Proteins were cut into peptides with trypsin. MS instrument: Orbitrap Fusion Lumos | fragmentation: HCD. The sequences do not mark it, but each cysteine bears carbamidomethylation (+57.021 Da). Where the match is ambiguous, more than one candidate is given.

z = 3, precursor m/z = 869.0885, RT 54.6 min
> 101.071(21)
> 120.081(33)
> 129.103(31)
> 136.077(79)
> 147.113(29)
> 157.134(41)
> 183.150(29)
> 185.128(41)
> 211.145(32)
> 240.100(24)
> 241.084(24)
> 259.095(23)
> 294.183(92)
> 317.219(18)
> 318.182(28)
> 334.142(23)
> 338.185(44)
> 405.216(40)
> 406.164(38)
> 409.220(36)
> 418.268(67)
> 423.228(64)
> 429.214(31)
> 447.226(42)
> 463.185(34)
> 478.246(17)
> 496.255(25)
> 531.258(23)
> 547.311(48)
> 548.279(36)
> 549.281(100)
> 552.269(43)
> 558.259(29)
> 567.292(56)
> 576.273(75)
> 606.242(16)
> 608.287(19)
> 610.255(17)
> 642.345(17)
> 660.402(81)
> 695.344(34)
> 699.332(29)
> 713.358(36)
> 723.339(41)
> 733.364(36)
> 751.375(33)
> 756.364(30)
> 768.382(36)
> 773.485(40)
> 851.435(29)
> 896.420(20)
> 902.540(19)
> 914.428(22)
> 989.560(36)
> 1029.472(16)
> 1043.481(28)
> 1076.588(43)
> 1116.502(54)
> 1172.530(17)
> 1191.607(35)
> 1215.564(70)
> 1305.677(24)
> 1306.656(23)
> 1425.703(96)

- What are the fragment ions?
  147.113 -> y1 +K, 317.219 -> y3 +GI, 418.268 -> y4 +T, 547.311 -> y5 +E, 660.402 -> y6 +L, 773.485 -> y7 +I, 989.560 -> y9 +SE, 1076.588 -> y10 +S, 1191.607 -> y11 +D, 1305.677 -> y12 +N, 338.185 -> b3 +SIH, 409.220 -> b4 +A, 496.255 -> b5 +S, 567.292 -> b6 +A, 751.375 -> b8 +PS, 914.428 -> b9 +Y, 1043.481 -> b10 +E, 1172.530 -> b11 +E, 129.103 -> y1-H2O, 478.246 -> b5-H2O, 549.281 -> b6-H2O, 733.364 -> b8-H2O, 896.420 -> b9-H2O, 606.242 -> PSYEE internal, 101.071 -> Imm-Q, 136.077 -> Imm-Y

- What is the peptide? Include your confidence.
  SIHASAPSYEEQNDSSEILETGIK
Match confidence: 0.99

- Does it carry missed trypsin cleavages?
  Missed sites: 0.

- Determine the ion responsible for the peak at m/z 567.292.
  At m/z 567.292 the ion is b6, which denotes the first 6 residues (SIHASA), charge 1+.